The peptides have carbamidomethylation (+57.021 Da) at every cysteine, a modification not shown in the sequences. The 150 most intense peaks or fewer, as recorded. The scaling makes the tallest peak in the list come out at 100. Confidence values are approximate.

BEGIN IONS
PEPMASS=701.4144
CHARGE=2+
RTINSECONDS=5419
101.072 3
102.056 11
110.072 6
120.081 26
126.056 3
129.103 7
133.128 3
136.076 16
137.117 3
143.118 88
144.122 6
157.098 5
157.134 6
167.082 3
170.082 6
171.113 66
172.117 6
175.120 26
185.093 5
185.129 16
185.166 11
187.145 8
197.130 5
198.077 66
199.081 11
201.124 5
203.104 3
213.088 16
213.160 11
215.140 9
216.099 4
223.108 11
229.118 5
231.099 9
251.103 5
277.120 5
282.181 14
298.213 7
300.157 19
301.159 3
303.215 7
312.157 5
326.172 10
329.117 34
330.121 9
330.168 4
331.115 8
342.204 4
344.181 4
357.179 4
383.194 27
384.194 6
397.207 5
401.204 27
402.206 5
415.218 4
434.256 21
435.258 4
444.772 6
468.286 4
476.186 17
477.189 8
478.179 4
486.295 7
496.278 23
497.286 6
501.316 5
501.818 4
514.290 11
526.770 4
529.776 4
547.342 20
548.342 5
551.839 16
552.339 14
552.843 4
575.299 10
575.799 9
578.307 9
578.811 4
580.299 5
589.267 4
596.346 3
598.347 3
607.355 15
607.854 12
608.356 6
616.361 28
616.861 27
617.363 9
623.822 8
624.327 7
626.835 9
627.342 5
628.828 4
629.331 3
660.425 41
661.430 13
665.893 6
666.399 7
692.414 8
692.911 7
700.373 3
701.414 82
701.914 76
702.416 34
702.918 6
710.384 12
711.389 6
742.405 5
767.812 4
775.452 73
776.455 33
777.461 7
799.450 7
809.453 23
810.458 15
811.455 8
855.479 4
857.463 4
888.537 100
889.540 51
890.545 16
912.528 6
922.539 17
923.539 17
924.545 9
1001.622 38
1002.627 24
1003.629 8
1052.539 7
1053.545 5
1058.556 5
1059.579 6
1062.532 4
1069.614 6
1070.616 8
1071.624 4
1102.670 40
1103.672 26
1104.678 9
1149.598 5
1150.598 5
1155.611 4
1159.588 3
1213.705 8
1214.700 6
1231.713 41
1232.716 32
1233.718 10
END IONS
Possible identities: {"AVETLLDLIMKR": 0.99}
Formula: C62H112N16O18S | Calculated monoisotopic mass: 1400.8061 Da | Intensity explained: 69% | Backbone bonds with an ion: 11 of 11 | Protein's organism: Homo sapiens | Neutral mass: 1400.814 Da
Interpreted peaks: E immonium = 102.056, a2+ = 143.118, a2+ isotope = 144.122, b2+ = 171.113, b2+ isotope = 172.117, y1+ = 175.120, int. TL-CO = 187.145, int. TL-H2O = 197.130, int. VE-CO = 201.124, int. ET-CO = 203.104, int. ET-H2O = 213.088, int. TL = 215.140, int. VE = 229.118, int. ET = 231.099, b3+ = 300.157, b3+ isotope = 301.159, y2+ = 303.215, int. VET-H2O = 312.157, int. ETL-H2O = 326.172, int. VET = 330.168, int. LLD = 342.204, int. ETL = 344.181, b4-H2O+ = 383.194, b4-H2O+ isotope = 384.194, b4+ = 401.204, b4+ isotope = 402.206, y3+ = 434.256, y3+ isotope = 435.258, y7++ = 444.772, a5+ = 486.295, b5-H2O+ = 496.278, b5-H2O+ isotope = 497.286, y8++ = 501.316, y8++ isotope = 501.818, b5+ = 514.290, y4+ = 547.342, y4+ isotope = 548.342, y9++ = 551.839, y9++ isotope = 552.339, y9++ 2nd isotope = 552.843, y10-H2O++ = 607.355, y10-H2O++ isotope = 607.854, y10-H2O++ 2nd isotope = 608.356, y10++ = 616.361, y10++ isotope = 616.861, y10++ 2nd isotope = 617.363, y5+ = 660.425, y5+ isotope = 661.430, y11++ = 665.893, y11++ isotope = 666.399, prec-H2O++ = 692.414, prec-H2O++ isotope = 692.911, prec++ = 701.414, prec++ isotope = 701.914, prec++ 2nd isotope = 702.416, prec++ 3rd isotope = 702.918, b7+ = 742.405, y6+ = 775.452, y6+ isotope = 776.455, y6+ 2nd isotope = 777.461, b8+ = 855.479, y7+ = 888.537, y7+ isotope = 889.540, y7+ 2nd isotope = 890.545, y8+ = 1001.622, y8+ isotope = 1002.627, y8+ 2nd isotope = 1003.629, y9+ = 1102.670, y9+ isotope = 1103.672, y9+ 2nd isotope = 1104.678, y10-H2O+ = 1213.705, y10-H2O+ isotope = 1214.700, y10+ = 1231.713, y10+ isotope = 1232.716, y10+ 2nd isotope = 1233.718

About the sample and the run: Origin (species): Homo sapiens. Experimental condition: extract: whole proteome; method: triplex SILAC (light/medium/heavy), basic reversed-phase fractionation, Q Exactive; silac mix: light DMSO, medium lenalidomide 1 uM, heavy lenalidomide 10 uM; fraction: 13. Digestion protease: trypsin. Fragmented by HCD.